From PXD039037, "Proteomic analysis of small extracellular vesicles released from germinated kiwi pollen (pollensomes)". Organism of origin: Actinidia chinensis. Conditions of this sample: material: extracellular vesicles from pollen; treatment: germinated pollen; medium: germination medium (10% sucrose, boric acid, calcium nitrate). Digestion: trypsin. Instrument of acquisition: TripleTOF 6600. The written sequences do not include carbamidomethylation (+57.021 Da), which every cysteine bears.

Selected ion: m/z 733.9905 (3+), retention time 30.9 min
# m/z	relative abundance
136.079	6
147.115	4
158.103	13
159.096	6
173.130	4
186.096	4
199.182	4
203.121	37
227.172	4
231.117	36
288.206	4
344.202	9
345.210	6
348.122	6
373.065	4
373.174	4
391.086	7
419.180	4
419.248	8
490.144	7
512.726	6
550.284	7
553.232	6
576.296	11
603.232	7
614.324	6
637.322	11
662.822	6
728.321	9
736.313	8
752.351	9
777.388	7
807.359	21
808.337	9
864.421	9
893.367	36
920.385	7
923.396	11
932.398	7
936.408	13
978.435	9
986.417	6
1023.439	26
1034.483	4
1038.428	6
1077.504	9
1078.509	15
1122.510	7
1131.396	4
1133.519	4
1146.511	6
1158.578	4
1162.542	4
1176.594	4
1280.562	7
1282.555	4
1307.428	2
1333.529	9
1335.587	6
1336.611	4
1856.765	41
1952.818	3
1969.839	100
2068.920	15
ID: MVLASMREEDDGNDSMLMR (firm, 99%)
Modified residues: none
Error: +3.1 ppm
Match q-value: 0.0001
Protein: BEACH domain-containing protein (CEY00_Acc14608, A0A2R6QSA9)
Position in protein: 1593-1611
Residues the ladder does not order: S5-D10, G12-N13, L17-R19
Peak identities: 419.248 (y3), 550.284 (y4), 637.322 (y5), 752.351 (y6), 923.396 (y8), 1038.428 (y9), 893.367 (y15++), 1856.765 (y16), 1969.839 (y17), 2068.920 (y18), 231.117 (b2), 344.202 (b3), 1162.542 (b10), 920.385 (y16-NH3++), 1952.818 (y17-NH3), 203.121 (a2), 728.321 (precursor-NH3+++)